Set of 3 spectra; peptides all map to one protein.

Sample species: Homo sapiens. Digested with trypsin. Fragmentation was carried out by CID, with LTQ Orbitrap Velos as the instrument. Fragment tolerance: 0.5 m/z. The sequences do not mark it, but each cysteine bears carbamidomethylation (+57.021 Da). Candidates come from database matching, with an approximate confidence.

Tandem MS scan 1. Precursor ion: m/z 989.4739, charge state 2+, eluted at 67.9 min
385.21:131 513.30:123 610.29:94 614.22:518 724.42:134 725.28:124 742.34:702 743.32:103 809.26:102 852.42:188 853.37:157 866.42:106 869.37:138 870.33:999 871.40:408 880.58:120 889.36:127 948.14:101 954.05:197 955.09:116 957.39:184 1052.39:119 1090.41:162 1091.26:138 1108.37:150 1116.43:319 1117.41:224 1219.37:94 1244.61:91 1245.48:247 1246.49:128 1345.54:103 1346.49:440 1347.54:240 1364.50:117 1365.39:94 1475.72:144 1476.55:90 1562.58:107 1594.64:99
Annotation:
- 385.21: y(3)
- 513.30: y(4)
- 614.22: y(5)
- 742.34: y(6)
- 743.32: y(6)+i
- 852.42: y(7)-H2O
- 870.33: y(7)
- 871.40: y(7)+i
- 889.36: y(15)^2
- 1090.41: b(10)-H2O
- 1091.26: b(10)-H2O+i
- 1108.37: b(10)
- 1116.43: y(9)
- 1117.41: y(9)+i
- 1219.37: b(11)-NH3
- 1245.48: y(10)
- 1246.49: y(10)+i
- 1346.49: y(11)
- 1347.54: y(11)+i
- 1364.50: b(12)
- 1365.39: b(12)+i
- 1475.72: y(12)
- 1476.55: y(12)+i
- 1562.58: y(13)
Best match: SLTNSETEM(ox)VQQTQSLR(+10)
Assignment confidence: 99%
Runners-up: n/a

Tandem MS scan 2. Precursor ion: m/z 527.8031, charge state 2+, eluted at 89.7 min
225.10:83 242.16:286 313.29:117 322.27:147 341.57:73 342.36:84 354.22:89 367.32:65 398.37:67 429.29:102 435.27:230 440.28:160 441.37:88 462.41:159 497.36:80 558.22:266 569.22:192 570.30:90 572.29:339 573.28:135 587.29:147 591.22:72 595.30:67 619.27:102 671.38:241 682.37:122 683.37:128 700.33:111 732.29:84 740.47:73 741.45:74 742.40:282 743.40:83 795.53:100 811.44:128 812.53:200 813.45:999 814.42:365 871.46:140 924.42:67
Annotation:
- 225.10: b(2)-NH3
- 242.16: b(2)
- 313.29: b(3)
- 367.32: b(4)-NH3
- 398.37: y(7)-H2O^2
- 429.29: y(3)
- 497.36: b(5)
- 558.22: y(4)
- 671.38: y(5)
- 740.47: b(7)-NH3
- 742.40: y(6)
- 743.40: y(6)+i
- 813.45: y(7)
- 814.42: y(7)+i
- 924.42: y(8)-NH3
Best match: LQAALEMLR(+10)
Assignment confidence: 99%
Runners-up: n/a

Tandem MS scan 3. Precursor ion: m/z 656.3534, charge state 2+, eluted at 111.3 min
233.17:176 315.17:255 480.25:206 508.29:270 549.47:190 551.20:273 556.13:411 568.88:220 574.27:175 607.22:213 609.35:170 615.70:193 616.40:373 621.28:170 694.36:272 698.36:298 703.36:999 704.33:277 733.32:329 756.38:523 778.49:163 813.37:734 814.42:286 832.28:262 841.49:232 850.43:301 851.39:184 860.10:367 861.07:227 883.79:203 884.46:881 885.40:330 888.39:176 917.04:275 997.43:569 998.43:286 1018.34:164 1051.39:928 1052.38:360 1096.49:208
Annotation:
- 315.17: b(3)
- 551.20: y(4)
- 698.36: y(5)
- 813.37: y(6)
- 814.42: y(6)+i
- 884.46: y(7)
- 885.40: y(7)+i
- 997.43: y(8)
- 998.43: y(8)+i
- 1018.34: b(9)
- 1096.49: y(9)
Best match: TNVLADFEQLR(+6)
Assignment confidence: 99%
Runners-up: n/a

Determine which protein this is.
Tripartite motif-containing protein 5 (TRIM5, Q9C035).

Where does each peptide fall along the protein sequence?
LQAALEMLR (142-150), TNVLADFEQLR (179-189), SLTNSETEMVQQTQSLR (213-229).

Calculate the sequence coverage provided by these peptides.
Of the 493 residues in the protein, the peptides cover 37, or 8%.